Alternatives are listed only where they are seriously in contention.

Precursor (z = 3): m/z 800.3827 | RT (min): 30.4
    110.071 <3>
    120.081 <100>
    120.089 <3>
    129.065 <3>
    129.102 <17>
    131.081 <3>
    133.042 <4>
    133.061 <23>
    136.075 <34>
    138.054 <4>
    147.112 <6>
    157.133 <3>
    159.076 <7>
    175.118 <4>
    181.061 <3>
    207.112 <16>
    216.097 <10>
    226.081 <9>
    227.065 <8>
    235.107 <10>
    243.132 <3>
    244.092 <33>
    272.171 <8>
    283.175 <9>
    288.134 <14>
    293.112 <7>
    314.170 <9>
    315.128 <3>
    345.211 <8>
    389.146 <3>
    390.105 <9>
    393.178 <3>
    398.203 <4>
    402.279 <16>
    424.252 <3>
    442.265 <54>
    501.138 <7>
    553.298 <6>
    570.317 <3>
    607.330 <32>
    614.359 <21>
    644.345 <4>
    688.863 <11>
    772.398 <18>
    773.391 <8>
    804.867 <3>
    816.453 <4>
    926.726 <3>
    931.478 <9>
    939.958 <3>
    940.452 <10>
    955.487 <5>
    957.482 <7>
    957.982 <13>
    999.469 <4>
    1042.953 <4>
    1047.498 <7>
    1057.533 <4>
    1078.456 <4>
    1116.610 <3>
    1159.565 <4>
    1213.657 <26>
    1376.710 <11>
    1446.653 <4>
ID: ASFSQNC[Carbamidomethyl]DIYPGKDFVQPPTK (almost certain, 99%)
Precursor error: -0.0 ppm
Intensity explained: 62%
Bonds covered: 13 of 20
Protein's organism: Homo sapiens
Stretches of unproven order: A1-S2, N6-I9, G12-K13, F15-V16, P19-T20
Ion assignments: 120.081 = imm. F; 442.265 = y4; 136.075 = imm. Y; 607.330 = y11++; 1213.657 = y11; 129.102 = y1-H2O; 207.112 = int SF-CO; 288.134 = b3-H2O; 688.863 = y12++; 1376.710 = y12; 235.107 = int SF; 216.097 = int SQ; 283.175 = int PGK; 390.105 = int NC[Carbamidomethyl]D; 931.478 = y8; 345.211 = y3; 159.076 = b2; 1047.498 = y18++; 147.112 = y1; 553.298 = y5-NH3; 133.042 = imm. C(cam); 398.203 = int PGKD; 816.453 = y7; 131.081 = a2; 424.252 = y4-H2O; 1116.610 = y10; 389.146 = int C[Carbamidomethyl]DI; 570.317 = y5; 393.178 = b4; 939.958 = y16++

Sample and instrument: organism=Homo sapiens. The study characterises the normal human urinary proteome and endogenous peptidome as a reference for biomarker discovery. Urine from six healthy individuals was separated by ultrafiltration into a protein fraction and an endogenous peptide fraction, which were each fractionated and analysed by LC-MS/MS in duplicate injections. Sample conditions: material: urine; clinical group: healthy; extract: protein fraction (ultrafiltration retentate, digested); fraction: fraction 6; method: LC-MS/MS, Q Exactive. Fragment ions were generated by HCD.